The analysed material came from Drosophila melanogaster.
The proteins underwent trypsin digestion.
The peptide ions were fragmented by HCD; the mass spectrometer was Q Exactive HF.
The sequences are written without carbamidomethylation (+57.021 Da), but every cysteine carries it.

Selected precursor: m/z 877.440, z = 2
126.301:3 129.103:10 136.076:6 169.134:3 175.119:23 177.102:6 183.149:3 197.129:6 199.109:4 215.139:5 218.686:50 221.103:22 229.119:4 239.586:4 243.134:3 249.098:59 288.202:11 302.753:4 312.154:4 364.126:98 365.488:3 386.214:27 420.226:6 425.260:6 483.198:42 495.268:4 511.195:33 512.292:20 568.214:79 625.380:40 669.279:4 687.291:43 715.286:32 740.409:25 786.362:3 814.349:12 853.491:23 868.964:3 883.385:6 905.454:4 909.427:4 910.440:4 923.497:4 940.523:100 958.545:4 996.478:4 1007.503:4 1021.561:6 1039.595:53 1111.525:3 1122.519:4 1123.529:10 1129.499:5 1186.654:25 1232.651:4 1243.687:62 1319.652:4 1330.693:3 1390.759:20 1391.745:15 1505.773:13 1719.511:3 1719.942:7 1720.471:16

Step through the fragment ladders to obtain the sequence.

The precursor sits at m/z 877.440 with charge 2+, so the neutral mass is 1752.865 Da.

y ions in order from the C-terminus, measured from water plus a proton (19.018):
y1 175.119: +156.101 = R
y2 288.202: +113.083 = L/I
y3 425.260: +137.058 = H
y4 512.292: +87.032 = S
y5 625.380: +113.088 = L/I
y6 740.409: +115.029 = D
y7 853.491: +113.082 = L/I
y8 940.523: +87.032 = S
y9 1039.595: +99.072 = V
y10 1186.654: +147.059 = F
y11 1243.687: +57.033 = G
y12 1390.759: +147.072 = F
y13 1505.773: +115.014 = D
Subtract the last y ion from the whole peptide (MH+): 248.10 = a gap that could be F + T, or M(+15.99) + T

b ions: N-terminus first, starting mass one proton (1.007):
b2 249.098: +248.091 = a gap that could be M(+15.99) + T
b3 364.126: +115.028 = D
b4 511.195: +147.069 = F
b5 568.214: +57.019 = G
b6 715.286: +147.072 = F
b7 814.349: +99.063 = V
b(n) 1129.499: +315.150 = residues left unassigned

Together the steps give <gap 248.091>DFGFVSLDLSHLR, with each open stretch written as its mass. Leu and Ile weigh the same, so both are written L.

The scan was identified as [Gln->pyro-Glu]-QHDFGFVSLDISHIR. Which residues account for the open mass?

248.091 Da is [Gln->pyro-Glu]-QH, whose residues add up to 248.091.
Calculated mass 1752.858 Da; observed 1752.865 Da.

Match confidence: 99%
Fragment matches: 940.52 is y8 | 364.13 is b3 | 568.21 is b5 | 1243.69 is y11 | 249.10 is b2 | 1039.60 is y9 | 687.29 is a6 | 483.20 is a4 | 625.38 is y5 | 511.20 is b4 | 715.29 is b6 | 1186.65 is y10 | 740.41 is y6 | 175.12 is y1 | 853.49 is y7 | 221.10 is a2 | 1390.76 is y12 | 512.29 is y4 | 1505.77 is y13 | 814.35 is b7 | 288.20 is y2 | 883.39 is b8-H2O | 425.26 is y3 | 1021.56 is y9-H2O | 1129.50 is b10 | 923.50 is y8-NH3 | 495.27 is y4-NH3 | 229.12 is internal LD | 786.36 is a7